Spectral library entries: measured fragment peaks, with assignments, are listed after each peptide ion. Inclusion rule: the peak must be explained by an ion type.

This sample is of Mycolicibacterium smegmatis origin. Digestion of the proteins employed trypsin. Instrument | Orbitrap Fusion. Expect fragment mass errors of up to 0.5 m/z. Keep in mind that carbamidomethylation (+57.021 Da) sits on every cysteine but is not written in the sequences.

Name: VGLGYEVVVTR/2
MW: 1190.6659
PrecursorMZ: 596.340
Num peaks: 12
129.09 100 a2
136.11 60 imm(Y)
157.09 33 b2
175.14 54 y1
433.26 26 y7(2+)
474.37 37 y4
573.45 42 y5
702.55 56 y6
865.58 22 y7
922.58 66 y8
923.48 23 y8 13C
1092.85 24 y10
Confidence in the match: very strong, 99%

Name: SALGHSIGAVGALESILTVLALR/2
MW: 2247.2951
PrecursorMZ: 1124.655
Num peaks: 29
175.07 45 y1
359.10 22 y3
438.28 91 a5
466.21 95 b5
467.22 24 b5 13C
472.33 33 y4
525.26 26 a6
535.26 60 b6-H2O
553.24 100 b6
554.23 33 b6 13C
571.46 24 y5
648.34 55 b7-H2O
649.35 24 b7-H2O 13C
666.37 51 b7
723.47 35 b8
785.46 21 y7
794.37 44 b9
795.42 23 b9 13C
893.48 33 b10
951.81 22 y19-H2O(2+)
960.71 41 y19(2+)
985.69 30 y9
986.72 18 y9 13C
1114.68 24 y10
1115.87 87 p-H2O(2+)
1116.58 30 b13-H2O
1227.80 18 y11
1298.78 18 y12
1355.80 66 y13
Confidence in the match: very strong, 99%